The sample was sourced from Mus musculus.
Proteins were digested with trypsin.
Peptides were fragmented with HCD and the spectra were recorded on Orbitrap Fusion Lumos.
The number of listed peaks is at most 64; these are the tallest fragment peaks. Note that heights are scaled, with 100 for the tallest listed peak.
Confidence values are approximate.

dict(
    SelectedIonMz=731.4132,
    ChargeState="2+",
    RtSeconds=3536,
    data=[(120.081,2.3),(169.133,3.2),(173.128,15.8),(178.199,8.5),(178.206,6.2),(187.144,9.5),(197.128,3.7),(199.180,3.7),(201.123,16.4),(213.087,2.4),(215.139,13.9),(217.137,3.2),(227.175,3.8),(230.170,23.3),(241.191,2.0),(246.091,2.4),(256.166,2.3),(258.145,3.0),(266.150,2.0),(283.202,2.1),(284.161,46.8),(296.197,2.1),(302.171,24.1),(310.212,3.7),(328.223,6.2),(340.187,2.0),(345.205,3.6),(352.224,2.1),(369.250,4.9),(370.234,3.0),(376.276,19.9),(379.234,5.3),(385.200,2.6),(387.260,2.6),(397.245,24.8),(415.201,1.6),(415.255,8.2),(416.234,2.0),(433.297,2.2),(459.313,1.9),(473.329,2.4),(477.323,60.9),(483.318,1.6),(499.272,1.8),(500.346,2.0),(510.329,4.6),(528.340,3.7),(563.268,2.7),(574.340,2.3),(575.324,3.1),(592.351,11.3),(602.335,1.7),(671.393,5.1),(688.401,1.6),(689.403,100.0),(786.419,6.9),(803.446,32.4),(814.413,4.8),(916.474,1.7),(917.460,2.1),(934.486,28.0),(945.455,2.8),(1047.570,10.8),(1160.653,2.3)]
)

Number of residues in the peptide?
11 residues.

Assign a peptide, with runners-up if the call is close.
SLTLLMNPDTK[TMT6plex] (prob. 99%)

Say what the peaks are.
a2 173.128 | internal-LT-CO 187.144 | internal-LT-H2O 197.128 | internal-LL-CO 199.180 | b2 201.123 | internal-PD 213.087 | internal-LT 215.139 | internal-LL 227.175 | cleaved tag 230.170 | internal-MN 246.091 | b3-H2O 284.161 | b3 302.171 | internal-LTL-H2O 310.212 | internal-LTL 328.223 | y1 376.276 | a4 387.260 | b4-H2O 397.245 | b4 415.255 | y2-H2O 459.313 | y2 477.323 | a5 500.346 | b5-H2O 510.329 | b5 528.340 | y3-H2O 574.340 | y3-NH3 575.324 | y3 592.351 | y4-H2O 671.393 | y4 689.403 | y5-NH3 786.419 | y5 803.446 | y6-H2O 916.474 | y6-NH3 917.460 | y6 934.486 | y7 1047.570 | y8 1160.653

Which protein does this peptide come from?
Ceruloplasmin (Cp, Q61147), residues 677 to 687.